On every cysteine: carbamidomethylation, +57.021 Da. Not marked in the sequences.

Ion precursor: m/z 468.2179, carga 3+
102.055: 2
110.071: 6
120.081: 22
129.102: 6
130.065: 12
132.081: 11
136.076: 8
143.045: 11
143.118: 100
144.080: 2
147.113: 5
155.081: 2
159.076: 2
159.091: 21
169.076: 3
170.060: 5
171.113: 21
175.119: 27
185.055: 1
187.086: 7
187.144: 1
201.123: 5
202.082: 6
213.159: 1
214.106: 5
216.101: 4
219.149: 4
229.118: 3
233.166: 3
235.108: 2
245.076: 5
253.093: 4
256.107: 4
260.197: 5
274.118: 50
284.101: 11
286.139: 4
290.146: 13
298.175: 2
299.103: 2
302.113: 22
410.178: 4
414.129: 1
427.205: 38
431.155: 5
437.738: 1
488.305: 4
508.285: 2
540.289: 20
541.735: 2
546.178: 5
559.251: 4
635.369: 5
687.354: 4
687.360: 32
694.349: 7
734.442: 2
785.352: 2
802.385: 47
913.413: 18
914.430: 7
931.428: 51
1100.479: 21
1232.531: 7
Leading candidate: GLDWEDFIHDR
Match confidence: very high
Modified residues: none
Molecular formula: C63H87N17O20
Precursor mass error: +0.4 ppm
Explained intensity: 78%
Backbone bonds with an ion: 9 of 10
Protein's organism: Sordaria macrospora
Order not shown by the fragments: G1-L2
Assignments:
y1: 175.119
y2: 290.146
y3: 427.205
y3²⁺: 214.106
y4: 540.289
y5: 687.360
y6: 802.385
y7: 931.428
y8²⁺: 559.251
y9: 1232.531
b2: 171.113
b3: 286.139
y3-NH3: 410.178
y6-NH3: 785.352
y7-H2O: 913.413
y8-NH3: 1100.479
a2: 143.118
internal-LD-CO: 201.123
internal-LD: 229.118
internal-ED: 245.076
internal-HD: 253.093
internal-DW-CO: 274.118
internal-DW: 302.113
internal-DWE: 431.155
E immonium: 102.055
H immonium: 110.071
F immonium: 120.081
W immonium: 159.091

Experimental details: Sample organism: Sordaria macrospora. Mycelium grown 3 d in liquid BMM; anti-TagRFP-T immunoprecipitation on Protein G Dynabeads; SDS-PAGE, lanes cut into 4 pieces, tryptic in-gel digestion, C18 StageTips; nanoLC C18 94 min gradient, Q Exactive HF, top10 HCD DDA; MaxQuant LFQ. Sample conditions: material: mycelium; medium: biomalt maize medium (BMM), liquid; time: 3 days growth; extract: anti-TagRFP-T pulldown, in-gel tryptic digest. Proteolytic enzyme: trypsin. The instrument was Q Exactive HF. Fragment m/z values are singly charged equivalents where a charge could be assigned, and as recorded otherwise.